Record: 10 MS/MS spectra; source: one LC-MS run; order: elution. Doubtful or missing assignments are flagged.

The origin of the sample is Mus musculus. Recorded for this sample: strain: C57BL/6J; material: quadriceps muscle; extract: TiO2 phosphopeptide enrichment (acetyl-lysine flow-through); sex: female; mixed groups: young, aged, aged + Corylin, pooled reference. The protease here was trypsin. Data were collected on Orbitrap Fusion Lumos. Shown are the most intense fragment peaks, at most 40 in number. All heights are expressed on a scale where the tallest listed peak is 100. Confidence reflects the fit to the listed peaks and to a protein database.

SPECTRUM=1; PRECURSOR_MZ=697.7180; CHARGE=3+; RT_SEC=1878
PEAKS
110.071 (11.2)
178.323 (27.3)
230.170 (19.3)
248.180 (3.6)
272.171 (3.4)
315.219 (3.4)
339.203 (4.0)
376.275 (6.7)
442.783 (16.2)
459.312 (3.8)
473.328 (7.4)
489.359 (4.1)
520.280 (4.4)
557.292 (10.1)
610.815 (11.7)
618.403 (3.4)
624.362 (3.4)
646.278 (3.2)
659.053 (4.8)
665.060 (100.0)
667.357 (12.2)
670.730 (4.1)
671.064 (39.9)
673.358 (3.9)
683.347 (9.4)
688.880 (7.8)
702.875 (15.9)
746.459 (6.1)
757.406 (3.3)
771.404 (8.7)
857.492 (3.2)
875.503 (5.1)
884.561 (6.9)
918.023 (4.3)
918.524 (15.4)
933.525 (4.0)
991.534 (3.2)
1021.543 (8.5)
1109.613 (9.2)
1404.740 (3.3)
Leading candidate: [+229.1629]-VEK[+229.1629]S[+79.9663]PHEQEIK[+229.1629]
Reliability: 0.99
Also possible: -
Ions assigned:
immonium H: 110.071
whole tag: 230.170
y1: 376.275
b4-H3PO4(2+): 442.783
y2: 489.359
y3: 618.403
b7-H3PO4(2+): 624.362
p-H3PO4(3+): 665.060
y4: 746.459
y5-H2O: 857.492
y5: 875.503
b4-H3PO4: 884.561
y7: 1109.613

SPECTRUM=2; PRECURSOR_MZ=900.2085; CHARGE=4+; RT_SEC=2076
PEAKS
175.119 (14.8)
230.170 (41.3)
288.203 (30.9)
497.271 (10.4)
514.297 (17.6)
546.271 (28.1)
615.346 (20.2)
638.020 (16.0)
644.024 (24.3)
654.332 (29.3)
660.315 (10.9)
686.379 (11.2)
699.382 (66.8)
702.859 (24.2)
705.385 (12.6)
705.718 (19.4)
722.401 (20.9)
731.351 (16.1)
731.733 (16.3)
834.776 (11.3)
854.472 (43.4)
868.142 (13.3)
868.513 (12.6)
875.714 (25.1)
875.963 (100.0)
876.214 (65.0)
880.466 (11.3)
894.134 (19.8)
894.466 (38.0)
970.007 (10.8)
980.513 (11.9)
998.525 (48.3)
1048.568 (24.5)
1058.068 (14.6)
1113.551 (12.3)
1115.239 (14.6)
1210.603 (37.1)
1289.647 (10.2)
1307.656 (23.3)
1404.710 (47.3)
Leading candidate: [+229.1629]-NSDNAPEK[+229.1629]GNK[+229.1629]SPS[+79.9663]PPPDGSPAATPEIR
Reliability: 0.65
Also possible: [+229.1629]-NSDNAPEK[+229.1629]GNK[+229.1629]S[+79.9663]PSPPPDGSPAATPEIR 0.35
Positional isomers that this scan does not fully resolve.
Ions assigned, assuming the first:
y1: 175.119
whole tag: 230.170
y2: 288.203
y4-NH3: 497.271
y4: 514.297
b3: 546.271
y5: 615.346
b12(3+): 644.024
y13(2+): 654.332
b4: 660.315
y6: 686.379
y14(2+): 702.859
b5: 731.351
y8: 854.472
p-H3PO4(4+): 875.714
p-H3PO4(4+)+i: 875.963
p-H3PO4(4+)+2i: 876.214
y10-H2O: 980.513
y10: 998.525
b14-H3PO4(2+): 1048.568
y11: 1113.551
y12: 1210.603
y13-H2O: 1289.647
y13: 1307.656
y14: 1404.710

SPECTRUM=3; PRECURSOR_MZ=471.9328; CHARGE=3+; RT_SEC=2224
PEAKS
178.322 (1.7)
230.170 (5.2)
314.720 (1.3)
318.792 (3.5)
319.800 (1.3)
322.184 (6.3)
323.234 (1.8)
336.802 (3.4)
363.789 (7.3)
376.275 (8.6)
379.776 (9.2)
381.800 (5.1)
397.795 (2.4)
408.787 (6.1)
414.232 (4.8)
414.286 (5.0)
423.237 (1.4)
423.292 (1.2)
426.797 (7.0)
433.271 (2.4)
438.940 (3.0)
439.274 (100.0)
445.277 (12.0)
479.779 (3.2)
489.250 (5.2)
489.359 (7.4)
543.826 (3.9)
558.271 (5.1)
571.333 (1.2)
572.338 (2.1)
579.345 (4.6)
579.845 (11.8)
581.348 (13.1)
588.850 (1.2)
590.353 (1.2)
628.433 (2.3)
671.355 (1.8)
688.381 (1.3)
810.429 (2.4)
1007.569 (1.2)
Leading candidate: [+229.1629]-SGDS[+79.9663]LRIK[+229.1629]
Reliability: 0.98
Also possible: -
Ions assigned:
whole tag: 230.170
y3-NH3(2+): 314.720
y3(2+): 323.234
y1: 376.275
y4(2+): 379.776
b6-H3PO4(2+): 414.232
y5-H3PO4(2+): 414.286
p-H3PO4(3+): 439.274
b3: 489.250
y2: 489.359
b4-H3PO4: 558.271
y3-NH3: 628.433
b5-H3PO4: 671.355

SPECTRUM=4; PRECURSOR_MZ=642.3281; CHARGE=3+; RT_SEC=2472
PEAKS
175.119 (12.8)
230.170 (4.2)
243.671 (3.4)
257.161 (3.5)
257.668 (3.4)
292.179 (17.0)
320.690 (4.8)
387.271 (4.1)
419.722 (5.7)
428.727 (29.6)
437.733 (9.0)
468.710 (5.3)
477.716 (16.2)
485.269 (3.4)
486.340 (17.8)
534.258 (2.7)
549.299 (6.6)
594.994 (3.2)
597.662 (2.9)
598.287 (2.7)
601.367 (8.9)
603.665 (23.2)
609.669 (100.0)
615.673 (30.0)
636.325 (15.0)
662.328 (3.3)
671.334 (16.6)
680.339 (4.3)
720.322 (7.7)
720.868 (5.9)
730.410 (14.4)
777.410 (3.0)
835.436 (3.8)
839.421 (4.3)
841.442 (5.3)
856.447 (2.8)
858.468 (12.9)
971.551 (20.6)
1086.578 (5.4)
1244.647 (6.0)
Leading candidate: [+229.1629]-RQS[+79.9663]GTDLQEDVIVR
Reliability: 0.99
Also possible: -
Ions assigned:
y1: 175.119
whole tag: 230.170
y4(2+): 243.671
y2-NH3: 257.161
b2(2+): 257.668
b3-H3PO4(2+): 292.179
b4-H3PO4(2+): 320.690
y3: 387.271
b6-H3PO4(2+): 428.727
b6-H2O(2+): 468.710
b6(2+): 477.716
b7-H3PO4(2+): 485.269
y4: 486.340
b7(2+): 534.258
b8-H3PO4(2+): 549.299
b8(2+): 598.287
y5: 601.367
p-H3PO4(3+): 609.669
p-H2O(3+): 636.325
b10-H3PO4(2+): 671.334
b10(2+): 720.322
b11-H3PO4(2+): 720.868
y6: 730.410
b12-H3PO4(2+): 777.410
y7-NH3: 841.442
b6-H3PO4: 856.447
y7: 858.468
y8: 971.551
y9: 1086.578
y11: 1244.647

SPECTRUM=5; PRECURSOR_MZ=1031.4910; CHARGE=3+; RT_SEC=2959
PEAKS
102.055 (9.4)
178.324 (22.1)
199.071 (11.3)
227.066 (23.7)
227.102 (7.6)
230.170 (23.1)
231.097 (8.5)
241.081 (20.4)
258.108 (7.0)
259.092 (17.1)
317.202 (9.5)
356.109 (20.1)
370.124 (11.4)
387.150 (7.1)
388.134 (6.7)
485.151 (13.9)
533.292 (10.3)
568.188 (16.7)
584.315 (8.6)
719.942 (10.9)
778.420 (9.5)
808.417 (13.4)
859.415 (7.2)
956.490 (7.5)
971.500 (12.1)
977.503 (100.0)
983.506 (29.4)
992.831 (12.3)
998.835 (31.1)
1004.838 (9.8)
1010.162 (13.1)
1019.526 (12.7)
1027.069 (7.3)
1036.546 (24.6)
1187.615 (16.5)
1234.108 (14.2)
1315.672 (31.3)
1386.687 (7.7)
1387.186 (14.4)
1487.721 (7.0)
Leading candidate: [+229.1629]-SFS[+79.9663]M[+15.9949]QDLTTIRGDGAPAPSGPPPPGTGR
Reliability: 0.85
Also possible: -
Ions assigned:
whole tag: 230.170
b1: 317.202
b3-H3PO4: 533.292
y6: 584.315
y8: 778.420
y21-NH3(2+): 971.500
p-H3PO4(3+): 998.835
p-CH4SO(3+): 1010.162
y11: 1019.526
y22(2+): 1036.546
y13: 1187.615
y15: 1315.672
y17: 1487.721

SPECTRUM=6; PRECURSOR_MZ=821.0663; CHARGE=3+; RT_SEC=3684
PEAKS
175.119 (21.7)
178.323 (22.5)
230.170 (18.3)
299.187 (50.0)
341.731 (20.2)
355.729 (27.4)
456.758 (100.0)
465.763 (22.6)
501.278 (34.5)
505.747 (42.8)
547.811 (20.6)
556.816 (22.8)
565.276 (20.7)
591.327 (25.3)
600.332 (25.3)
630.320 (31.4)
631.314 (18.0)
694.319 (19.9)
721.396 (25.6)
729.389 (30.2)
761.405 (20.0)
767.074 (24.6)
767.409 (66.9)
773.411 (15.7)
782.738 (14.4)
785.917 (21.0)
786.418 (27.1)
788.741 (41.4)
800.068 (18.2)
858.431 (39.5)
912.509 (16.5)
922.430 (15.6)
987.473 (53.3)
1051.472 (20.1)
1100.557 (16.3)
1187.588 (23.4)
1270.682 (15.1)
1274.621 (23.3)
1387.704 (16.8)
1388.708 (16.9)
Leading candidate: [+229.1629]-ARAS[+79.9663]LSDLSSLEEVEGM[+15.9949]SVR
Reliability: 0.98
Also possible: -
Ions assigned:
y1: 175.119
whole tag: 230.170
b4-H3PO4(2+): 299.187
b5-H3PO4(2+): 355.729
b7-H3PO4(2+): 456.758
y5-CH4SO: 501.278
b7(2+): 505.747
b9-H3PO4(2+): 556.816
y5: 565.276
b10-H3PO4(2+): 600.332
y6-CH4SO: 630.320
y6: 694.319
b12-H3PO4(2+): 721.396
y7-CH4SO: 729.389
b13-H3PO4(2+): 785.917
b13-H3PO4(2+)+i: 786.418
y8-CH4SO: 858.431
b7-H3PO4: 912.509
y8: 922.430
y9-CH4SO: 987.473
y9: 1051.472
y10-CH4SO: 1100.557
y11-CH4SO: 1187.588
y12-CH4SO: 1274.621
y13-CH4SO: 1387.704
y13-CH4SO+i: 1388.708

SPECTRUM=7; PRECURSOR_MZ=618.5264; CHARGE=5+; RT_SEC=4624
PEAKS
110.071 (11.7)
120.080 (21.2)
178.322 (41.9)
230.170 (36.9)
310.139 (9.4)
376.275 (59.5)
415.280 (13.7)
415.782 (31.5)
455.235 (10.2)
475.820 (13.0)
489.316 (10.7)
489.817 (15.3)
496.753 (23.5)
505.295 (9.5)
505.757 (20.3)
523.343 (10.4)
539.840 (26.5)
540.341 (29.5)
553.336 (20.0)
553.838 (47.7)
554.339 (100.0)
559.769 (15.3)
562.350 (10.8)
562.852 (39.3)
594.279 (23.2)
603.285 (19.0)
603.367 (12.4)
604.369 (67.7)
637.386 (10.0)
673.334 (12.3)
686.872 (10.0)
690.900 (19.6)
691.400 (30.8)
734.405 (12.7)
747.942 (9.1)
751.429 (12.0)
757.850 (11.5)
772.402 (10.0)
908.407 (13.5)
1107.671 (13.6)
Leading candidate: [+229.1629]-IYSHDGTDSPPDANDVVVILNNFK[+229.1629]
Reliability: 0.90
Also possible: -
Ions assigned:
immonium H: 110.071
immonium F: 120.080
whole tag: 230.170
PPD internal: 310.139
y1: 376.275
y2: 523.343
b8(2+): 559.769
b9-H2O(2+): 594.279
b9(2+): 603.285
y3: 637.386
y4-NH3: 734.405
y4: 751.429
b12(2+): 757.850

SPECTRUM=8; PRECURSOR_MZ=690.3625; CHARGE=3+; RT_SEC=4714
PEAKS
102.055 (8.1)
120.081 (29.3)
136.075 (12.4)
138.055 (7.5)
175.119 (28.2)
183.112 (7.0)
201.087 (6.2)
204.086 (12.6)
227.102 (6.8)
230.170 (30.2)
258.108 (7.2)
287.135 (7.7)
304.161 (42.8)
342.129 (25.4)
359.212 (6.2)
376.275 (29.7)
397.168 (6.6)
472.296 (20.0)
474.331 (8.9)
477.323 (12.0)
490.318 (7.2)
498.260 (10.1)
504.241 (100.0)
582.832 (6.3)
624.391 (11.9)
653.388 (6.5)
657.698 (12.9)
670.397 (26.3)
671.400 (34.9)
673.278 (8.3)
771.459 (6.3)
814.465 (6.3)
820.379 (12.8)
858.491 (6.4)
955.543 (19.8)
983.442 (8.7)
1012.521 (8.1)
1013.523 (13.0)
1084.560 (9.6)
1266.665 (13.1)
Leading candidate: [+229.1629]-S[+79.9663]PGSISYLPSFFTK[+229.1629]
Reliability: 0.80
Also possible: [+229.1629]-SPGS[+79.9663]ISYLPSFFTK[+229.1629] 0.05; [+229.1629]-SPGSISY[+79.9663]LPSFFTK[+229.1629] 0.05
Positional isomers that this scan does not fully resolve.
Ions assigned, assuming the first:
immonium F: 120.081
immonium Y: 136.075
whole tag: 230.170
y1: 376.275
b1: 397.168
y2: 477.323
y3: 624.391
b5-H3PO4: 653.388
p-H3PO4(3+): 657.698
y4: 771.459
b6-H2O: 820.379
y5: 858.491
y6: 955.543
b7-H2O: 983.442

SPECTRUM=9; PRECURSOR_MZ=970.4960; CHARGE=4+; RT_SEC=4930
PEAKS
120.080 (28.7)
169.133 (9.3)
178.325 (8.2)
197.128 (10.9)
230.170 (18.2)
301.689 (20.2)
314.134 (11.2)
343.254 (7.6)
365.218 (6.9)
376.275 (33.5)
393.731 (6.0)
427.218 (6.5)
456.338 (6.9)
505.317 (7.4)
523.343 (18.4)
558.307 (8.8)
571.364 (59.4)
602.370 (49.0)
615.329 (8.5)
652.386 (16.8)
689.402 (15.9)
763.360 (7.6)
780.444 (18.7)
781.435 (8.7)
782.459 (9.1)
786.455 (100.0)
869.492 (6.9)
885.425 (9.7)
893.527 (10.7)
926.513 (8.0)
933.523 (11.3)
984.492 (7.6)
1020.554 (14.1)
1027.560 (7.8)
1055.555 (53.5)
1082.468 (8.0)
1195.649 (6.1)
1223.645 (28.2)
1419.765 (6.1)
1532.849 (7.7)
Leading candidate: [+229.1629]-ILDPNSGEPAPVLSS[+79.9663]PTPTDLSTFLSFPSPEK[+229.1629]
Reliability: 0.45
Also possible: [+229.1629]-ILDPNSGEPAPVLSSPT[+79.9663]PTDLSTFLSFPSPEK[+229.1629] 0.20; [+229.1629]-ILDPNSGEPAPVLSSPTPTDLS[+79.9663]TFLSFPSPEK[+229.1629] 0.10; [+229.1629]-ILDPNSGEPAPVLS[+79.9663]SPTPTDLSTFLSFPSPEK[+229.1629] 0.10
Positional isomers that this scan does not fully resolve.
Ions assigned, assuming the first:
immonium F: 120.080
PV-CO internal: 169.133
PV internal: 197.128
whole tag: 230.170
y3(2+): 301.689
PTD internal: 314.134
b1: 343.254
PAPV internal: 365.218
y1: 376.275
y5(2+): 393.731
PTDL internal: 427.218
b2: 456.338
y2: 505.317
b3: 571.364
y3: 602.370
y4: 689.402
b5: 782.459
y5: 786.455
b6: 869.492
b7: 926.513
y6: 933.523
y7: 1020.554
a8: 1027.560
b8: 1055.555
a10: 1195.649
b10: 1223.645
b12: 1419.765
b13: 1532.849

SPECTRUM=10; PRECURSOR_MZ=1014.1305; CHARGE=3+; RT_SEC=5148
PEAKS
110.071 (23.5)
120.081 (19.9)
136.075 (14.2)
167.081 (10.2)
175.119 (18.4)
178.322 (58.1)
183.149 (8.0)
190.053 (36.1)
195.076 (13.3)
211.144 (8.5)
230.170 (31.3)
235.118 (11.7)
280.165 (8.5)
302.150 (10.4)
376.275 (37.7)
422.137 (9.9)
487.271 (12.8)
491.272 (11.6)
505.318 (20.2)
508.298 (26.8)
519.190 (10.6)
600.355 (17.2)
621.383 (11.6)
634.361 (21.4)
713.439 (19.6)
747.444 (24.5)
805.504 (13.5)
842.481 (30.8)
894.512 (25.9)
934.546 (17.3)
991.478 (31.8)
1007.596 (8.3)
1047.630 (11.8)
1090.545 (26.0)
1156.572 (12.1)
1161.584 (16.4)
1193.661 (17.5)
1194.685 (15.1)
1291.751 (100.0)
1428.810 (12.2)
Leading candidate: [+42.0106]-M[+15.9949]YS[+79.9663]PIC[+45.9877]LTQDEFHPFIEALLPHVR
Reliability: 0.90
Also possible: [+42.0106]-M[+15.9949]YSPIC[+45.9877]LT[+79.9663]QDEFHPFIEALLPHVR 0.05
Positional isomers that this scan does not fully resolve.
Ions assigned, assuming the first:
immonium H: 110.071
immonium F: 120.081
immonium Y: 136.075
y1: 175.119
PI-CO internal: 183.149
b1: 190.053
PI internal: 211.144
HP internal: 235.118
b3-H3PO4: 422.137
y4-NH3: 491.272
y4: 508.298
b4-H3PO4: 519.190
y5: 621.383
y7: 805.504
y8: 934.546
y9: 1047.630
y11: 1291.751
y12: 1428.810
Another precursor seems to contribute: [+229.1629]-QELIEC[+45.9877]VANSDEQLGELFLEEK[+229.1629]/3 at m/z 1014.18, with y1 376.275, b2 487.271, y2 505.318, b3 600.355, y3 634.361, b4 713.439, y4 747.444, b5 842.481, y5 894.512, b6 991.478, y6 1007.596, b7 1090.545, b8 1161.584, y8 1193.661